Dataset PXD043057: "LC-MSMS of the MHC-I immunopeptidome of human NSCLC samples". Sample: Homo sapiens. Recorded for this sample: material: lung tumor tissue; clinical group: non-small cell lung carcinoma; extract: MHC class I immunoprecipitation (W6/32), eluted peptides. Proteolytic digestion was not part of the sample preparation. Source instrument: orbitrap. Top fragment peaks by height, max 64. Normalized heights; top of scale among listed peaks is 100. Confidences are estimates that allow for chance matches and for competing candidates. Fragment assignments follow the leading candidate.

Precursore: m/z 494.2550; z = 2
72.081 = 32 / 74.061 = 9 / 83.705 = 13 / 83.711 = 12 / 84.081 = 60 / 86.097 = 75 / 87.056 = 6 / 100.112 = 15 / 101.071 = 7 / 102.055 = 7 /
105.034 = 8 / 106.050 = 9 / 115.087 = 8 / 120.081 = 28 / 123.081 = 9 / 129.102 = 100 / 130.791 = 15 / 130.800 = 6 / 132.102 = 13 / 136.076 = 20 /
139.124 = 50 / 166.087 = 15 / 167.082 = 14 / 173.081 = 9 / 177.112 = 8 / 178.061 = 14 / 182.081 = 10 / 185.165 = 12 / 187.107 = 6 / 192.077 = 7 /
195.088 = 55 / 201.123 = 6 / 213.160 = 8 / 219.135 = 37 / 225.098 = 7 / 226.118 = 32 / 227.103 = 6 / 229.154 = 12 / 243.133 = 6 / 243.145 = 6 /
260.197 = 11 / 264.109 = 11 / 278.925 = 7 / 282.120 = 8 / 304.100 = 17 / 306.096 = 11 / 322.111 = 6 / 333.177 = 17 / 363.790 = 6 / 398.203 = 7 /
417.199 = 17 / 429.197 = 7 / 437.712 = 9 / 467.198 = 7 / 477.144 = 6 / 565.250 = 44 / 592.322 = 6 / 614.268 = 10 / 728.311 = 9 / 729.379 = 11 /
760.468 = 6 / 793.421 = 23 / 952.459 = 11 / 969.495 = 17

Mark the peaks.
132.102 is y1 | 260.197 is y2 | 793.421 is y7 | 195.088 is b2 | 282.120 is b3 | 467.198 is b5 | 614.268 is b6 | 728.311 is b7 | 264.109 is b3-H2O | 225.098 is b5-H2O++ | 84.081 is immonium K-NH3 | 86.097 is immonium L/I | 87.056 is immonium N | 101.071 is immonium Q | 120.081 is immonium F

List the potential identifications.
GHSQGFNKL - high

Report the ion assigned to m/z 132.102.
m/z 132.102 is labelled y1, which refers to the last residue (L), charge 1+.

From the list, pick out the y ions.
y1, y2 and y7.

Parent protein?
Dehydrodolichyl diphosphate synthase complex subunit DHDDS (DHDDS, Q86SQ9), residues 50 to 58.